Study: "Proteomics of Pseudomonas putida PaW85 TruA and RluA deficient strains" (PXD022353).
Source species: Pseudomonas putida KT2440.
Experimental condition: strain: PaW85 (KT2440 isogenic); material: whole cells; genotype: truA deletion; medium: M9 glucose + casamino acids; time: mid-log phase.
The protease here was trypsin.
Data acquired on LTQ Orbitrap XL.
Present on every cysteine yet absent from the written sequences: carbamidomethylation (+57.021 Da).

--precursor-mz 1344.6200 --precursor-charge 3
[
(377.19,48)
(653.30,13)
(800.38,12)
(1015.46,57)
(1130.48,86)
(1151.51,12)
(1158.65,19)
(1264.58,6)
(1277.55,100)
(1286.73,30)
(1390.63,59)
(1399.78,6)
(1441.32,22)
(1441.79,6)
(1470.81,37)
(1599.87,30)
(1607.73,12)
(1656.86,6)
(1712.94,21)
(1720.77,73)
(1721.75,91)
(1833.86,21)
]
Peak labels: 377.19 = y3; 653.30 = y5; 800.38 = y6; 1015.46 = y8; 1130.48 = y9; 1151.51 = b11; 1264.58 = b12; 1277.55 = y10; 1390.63 = y11; 1720.77 = y14; 1833.86 = y15
Interpretation: SQAYAESITEAILNVFDCWLNSELFDSQFEFAMR
Probability: 0.90
Formula: C181H263N43O58S2
Calculated monoisotopic mass: 4030.8394 Da
Precursor error: -0.3 ppm
Intensity explained: 64%
Bond coverage: 11 of 33
Protein match: Transcriptional regulator, TetR family (PP_4754, Q88DR9)
Order not shown by the fragments: S1-A11, L13-W19, N21-E23, S27-Q28, E30-F31, A32-R34